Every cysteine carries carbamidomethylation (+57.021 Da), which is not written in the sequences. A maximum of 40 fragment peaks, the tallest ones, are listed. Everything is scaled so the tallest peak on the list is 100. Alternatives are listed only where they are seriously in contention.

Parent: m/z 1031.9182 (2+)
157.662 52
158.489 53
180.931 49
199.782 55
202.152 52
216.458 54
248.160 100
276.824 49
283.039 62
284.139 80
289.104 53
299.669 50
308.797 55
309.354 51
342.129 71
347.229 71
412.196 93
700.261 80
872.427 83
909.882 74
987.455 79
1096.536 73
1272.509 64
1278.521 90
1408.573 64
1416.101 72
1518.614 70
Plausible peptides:
- (ac)-SDPWQECMDHCVEVTK (0.90)
Theoretical neutral mass: 2061.8230 Da | Mass error: -0.6 ppm | Explained intensity: 37% | Cleavages seen: 7 of 15 | Protein match: Inositol-1-monophosphatase (IMPA1, A0A671WDT3) | Residues: 2-17 | Neutral mass: 2061.822 Da | Stretches of unproven order: S1-D2, W4-E6, C7-M8, H10-E13, T15-K16
Ions assigned: 248.160 y2 +TK; 347.229 y3 +V; 872.427 y7; 987.455 y8 +D; 1278.521 y10 +CM; 909.882 y14 2+; 342.129 b3 +(ac)-SDP; 412.196 PWQ internal

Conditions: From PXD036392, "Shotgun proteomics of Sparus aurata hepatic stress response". Species sampled: Sparus aurata. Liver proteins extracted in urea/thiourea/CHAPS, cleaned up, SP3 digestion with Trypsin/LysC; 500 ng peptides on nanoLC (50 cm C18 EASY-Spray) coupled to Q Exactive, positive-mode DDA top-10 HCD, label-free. Conditions of this sample: material: liver; trial: net handling; time: 45 days. Proteins were subjected to digestion with trypsin. The measurements were made on Q Exactive.